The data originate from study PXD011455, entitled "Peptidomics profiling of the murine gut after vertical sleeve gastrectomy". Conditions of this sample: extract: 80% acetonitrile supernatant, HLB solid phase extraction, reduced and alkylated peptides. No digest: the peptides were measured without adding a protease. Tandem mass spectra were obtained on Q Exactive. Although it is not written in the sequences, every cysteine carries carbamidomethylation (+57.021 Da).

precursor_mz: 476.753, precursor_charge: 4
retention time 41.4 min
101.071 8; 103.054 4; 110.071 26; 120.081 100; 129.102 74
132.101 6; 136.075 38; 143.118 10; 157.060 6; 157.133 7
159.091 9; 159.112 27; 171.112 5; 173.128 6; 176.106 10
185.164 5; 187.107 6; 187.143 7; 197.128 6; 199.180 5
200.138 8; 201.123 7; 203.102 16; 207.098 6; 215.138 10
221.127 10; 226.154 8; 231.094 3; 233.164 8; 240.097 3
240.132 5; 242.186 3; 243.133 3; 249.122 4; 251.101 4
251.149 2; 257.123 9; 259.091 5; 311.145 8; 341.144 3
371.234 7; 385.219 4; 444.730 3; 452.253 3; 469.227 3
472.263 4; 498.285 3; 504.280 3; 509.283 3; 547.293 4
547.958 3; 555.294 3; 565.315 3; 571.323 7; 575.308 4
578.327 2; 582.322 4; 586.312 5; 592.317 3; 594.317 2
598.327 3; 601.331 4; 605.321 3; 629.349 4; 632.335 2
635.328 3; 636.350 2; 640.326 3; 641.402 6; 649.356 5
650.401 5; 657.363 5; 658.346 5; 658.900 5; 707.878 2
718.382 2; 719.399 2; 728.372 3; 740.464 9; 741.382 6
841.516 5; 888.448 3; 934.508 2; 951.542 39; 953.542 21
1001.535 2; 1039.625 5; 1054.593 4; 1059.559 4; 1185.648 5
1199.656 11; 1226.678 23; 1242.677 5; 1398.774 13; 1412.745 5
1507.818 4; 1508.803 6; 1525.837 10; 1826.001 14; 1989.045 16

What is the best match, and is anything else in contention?
FTEQTAPKIFGGEIKTH (confidence 0.99)

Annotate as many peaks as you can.
101.071 (imm. Q); 110.071 (imm. H); 120.081 (imm. F); 221.127 (a2); 249.122 (b2); 257.123 (y2); 385.219 (y3); 444.730 (y8²⁺); 565.315 (y10²⁺); 586.312 (y16³⁺); 605.321 (y11-NH3²⁺); 635.328 (precursor³⁺); 649.356 (y12²⁺); 741.382 (y7); 888.448 (y8); 1001.535 (y9); 1226.678 (y11); 1398.774 (y13); 1508.803 (y14-H2O)

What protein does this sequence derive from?
Protein disulfide-isomerase (P4hb, P09103), residues 242 to 258.

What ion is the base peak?
You are looking at imm. F at m/z 120.081, which corresponds to the immonium ion of phenylalanine.

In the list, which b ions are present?
b2.